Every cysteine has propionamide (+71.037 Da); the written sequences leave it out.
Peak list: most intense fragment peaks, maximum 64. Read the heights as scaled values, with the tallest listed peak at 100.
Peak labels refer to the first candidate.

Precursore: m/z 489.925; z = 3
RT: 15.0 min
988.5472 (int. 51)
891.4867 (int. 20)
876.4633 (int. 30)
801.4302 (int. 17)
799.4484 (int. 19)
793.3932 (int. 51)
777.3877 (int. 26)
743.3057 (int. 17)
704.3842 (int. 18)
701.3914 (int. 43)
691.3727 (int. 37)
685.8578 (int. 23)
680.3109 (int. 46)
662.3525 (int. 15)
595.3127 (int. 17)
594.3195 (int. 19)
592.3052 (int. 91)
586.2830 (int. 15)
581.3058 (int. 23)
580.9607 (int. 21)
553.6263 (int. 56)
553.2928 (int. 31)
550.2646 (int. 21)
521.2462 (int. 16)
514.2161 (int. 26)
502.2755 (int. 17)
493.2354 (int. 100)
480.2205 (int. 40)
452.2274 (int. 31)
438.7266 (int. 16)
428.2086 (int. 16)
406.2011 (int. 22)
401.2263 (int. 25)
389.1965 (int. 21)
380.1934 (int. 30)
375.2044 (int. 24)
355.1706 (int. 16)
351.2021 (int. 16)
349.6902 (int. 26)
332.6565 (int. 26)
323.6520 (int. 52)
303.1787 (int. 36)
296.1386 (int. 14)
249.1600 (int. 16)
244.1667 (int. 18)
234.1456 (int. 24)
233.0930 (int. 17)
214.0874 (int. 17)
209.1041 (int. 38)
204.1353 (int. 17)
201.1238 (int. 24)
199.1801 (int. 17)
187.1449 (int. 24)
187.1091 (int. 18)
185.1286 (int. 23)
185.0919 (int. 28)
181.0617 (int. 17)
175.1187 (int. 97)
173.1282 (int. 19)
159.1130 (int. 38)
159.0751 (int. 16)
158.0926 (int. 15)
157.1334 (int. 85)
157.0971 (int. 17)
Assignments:
y1 +R: 175.1187
y4 +SSG: 406.2011
y5 +S: 493.2354
y6 +V: 592.3052
y7 +V: 691.3727
y9 +SL: 891.4867
y10 +P: 988.5472
y14(2+): 685.8578
b2 +PS: 185.0919
b5 +SAH: 480.2205
b7(2+) +PS: 332.6565
b8 +L: 777.3877
b8(2+): 389.1965
b9 +V: 876.4633
b9(2+): 438.7266
y1-NH3: 158.0926
b7-H2O(2+): 323.6520
b8-H2O(2+): 380.1934
a2: 157.0971
a5: 452.2274
Sequences that fit:
1. PSSAHPSLVVSSSGR - high, 99%
PTMs: none
Chemical formula: C61H102N20O22
Theoretical neutral mass: 1466.7478 Da
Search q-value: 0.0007
Protein match: Tripartite motif-containing protein 72 (Trim72, Q1XH17)
Taxon: Mus musculus
Neutral mass: 1466.753 Da
Cleavage: one end was not made by the enzyme

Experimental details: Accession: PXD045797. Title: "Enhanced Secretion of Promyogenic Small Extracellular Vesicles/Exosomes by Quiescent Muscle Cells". Organism of origin: Mus musculus. Sample conditions: strain: C2C12A2 myoblast subclone; material: small extracellular vesicles (exosomes) from culture supernatant; extract: ultracentrifugation exosome pellet, SDS-PAGE in-gel trypsin digest. Enzyme: trypsin. The peptide ions were fragmented by HCD; the mass spectrometer was Orbitrap Exploris 240.